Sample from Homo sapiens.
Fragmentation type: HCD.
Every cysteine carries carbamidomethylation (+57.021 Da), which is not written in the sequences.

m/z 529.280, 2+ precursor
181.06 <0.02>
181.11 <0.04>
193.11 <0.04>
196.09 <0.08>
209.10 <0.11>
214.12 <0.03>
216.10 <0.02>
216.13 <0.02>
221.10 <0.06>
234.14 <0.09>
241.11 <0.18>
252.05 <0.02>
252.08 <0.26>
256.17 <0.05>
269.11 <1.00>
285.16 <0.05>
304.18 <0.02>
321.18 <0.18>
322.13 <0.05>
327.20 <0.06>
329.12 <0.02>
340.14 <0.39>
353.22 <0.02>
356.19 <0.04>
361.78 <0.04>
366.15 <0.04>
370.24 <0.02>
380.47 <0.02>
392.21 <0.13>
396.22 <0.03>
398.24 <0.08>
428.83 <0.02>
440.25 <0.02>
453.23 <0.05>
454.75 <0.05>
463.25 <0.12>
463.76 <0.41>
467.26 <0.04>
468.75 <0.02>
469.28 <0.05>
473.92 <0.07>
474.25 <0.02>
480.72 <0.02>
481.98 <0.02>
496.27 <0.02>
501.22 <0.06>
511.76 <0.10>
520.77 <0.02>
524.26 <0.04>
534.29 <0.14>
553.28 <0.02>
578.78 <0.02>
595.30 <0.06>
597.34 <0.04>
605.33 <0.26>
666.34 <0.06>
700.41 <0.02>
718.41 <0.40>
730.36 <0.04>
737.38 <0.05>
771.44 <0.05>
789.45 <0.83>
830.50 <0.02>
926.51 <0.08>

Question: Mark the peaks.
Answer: [(234.14, "y2 +SK"), (321.18, "y3 +S"), (392.21, "y4 +A"), (463.25, "y5 +A"), (534.29, "y6 +A"), (605.33, "y7 +A"), (718.41, "y8 +L"), (789.45, "y9 +A"), (926.51, "y10 +H"), (463.76, "y10^2"), (269.11, "b2 +MH"), (340.14, "b3 +A"), (453.23, "b4 +L"), (524.26, "b5 +A"), (595.30, "b6 +A"), (666.34, "b7 +A"), (737.38, "b8 +A"), (216.13, "y2-18"), (771.44, "y9-18"), (454.75, "y10-18^2"), (322.13, "b3-18"), (241.11, "a2"), (520.77, "prec-17^2"), (181.11, "HA-28 internal"), (209.10, "HA internal"), (214.12, "AAA internal"), (256.17, "ALA internal"), (285.16, "AAAA internal"), (327.20, "ALAA internal")]

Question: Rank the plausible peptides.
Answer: MHALAAAASSK [0.99]

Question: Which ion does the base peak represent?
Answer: The peak at m/z 269.11 is assigned to b2, which represents the first 2 residues (MH), charge 1+.

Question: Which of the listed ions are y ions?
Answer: y2, y3, y4, y5, y6, y7, y8, y9 and y10.